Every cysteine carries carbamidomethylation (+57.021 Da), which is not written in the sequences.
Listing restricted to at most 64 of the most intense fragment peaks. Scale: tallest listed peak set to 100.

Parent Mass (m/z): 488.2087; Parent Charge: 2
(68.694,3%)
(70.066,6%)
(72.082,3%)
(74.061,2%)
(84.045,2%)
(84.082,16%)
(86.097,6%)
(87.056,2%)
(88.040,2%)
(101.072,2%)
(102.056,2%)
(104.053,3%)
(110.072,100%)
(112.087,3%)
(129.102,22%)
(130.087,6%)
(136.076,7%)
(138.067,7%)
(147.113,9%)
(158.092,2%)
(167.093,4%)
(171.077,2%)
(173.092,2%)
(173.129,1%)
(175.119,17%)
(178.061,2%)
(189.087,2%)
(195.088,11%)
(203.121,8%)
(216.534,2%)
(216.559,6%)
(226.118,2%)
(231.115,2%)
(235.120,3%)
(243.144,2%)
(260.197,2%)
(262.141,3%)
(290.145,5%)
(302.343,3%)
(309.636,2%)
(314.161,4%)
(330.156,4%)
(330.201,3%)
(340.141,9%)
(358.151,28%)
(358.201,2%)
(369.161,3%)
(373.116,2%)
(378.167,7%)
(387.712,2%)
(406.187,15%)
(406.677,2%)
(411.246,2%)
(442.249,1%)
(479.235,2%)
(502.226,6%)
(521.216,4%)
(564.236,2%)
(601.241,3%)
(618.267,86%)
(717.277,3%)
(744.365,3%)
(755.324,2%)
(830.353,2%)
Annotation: 70.066: immonium P, 88.040: immonium D, 110.072: immonium H, 112.087: immonium R-NH3, 136.076: immonium Y, 158.092: y1-NH3, 167.093: int(GH-CO), 175.119: y1, 195.088: int(GH), 235.120: int(HP), 309.636: y5^2, 330.156: a3, 340.141: b3-H2O, 358.151: b3, 369.161: y6-H2O^2, 373.116: int(PDC), 378.167: y6^2, 406.187: y3, 406.677: y7^2, 521.216: y4, 601.241: y5-NH3, 618.267: y5, 755.324: y6
Rank 1: YGHPDCAR (99%)
Modified residues: only the fixed ones | Formula: C40H58N14O13S | Calculated monoisotopic mass: 974.4028 Da | Precursor error: -0.0 ppm | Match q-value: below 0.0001 | Precursor neutral mass: 974.403 Da

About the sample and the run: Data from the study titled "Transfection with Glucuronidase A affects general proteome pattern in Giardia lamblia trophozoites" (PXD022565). In terms of species, the sample is from Giardia duodenalis assemblage B. Experimental condition: strain: WBC6; material: trophozoites; genotype: wild type (untransfected); medium: modified TYI-S-33. The digest was prepared with trypsin. Spectra from Q Exactive HF, fragmentation method HCD.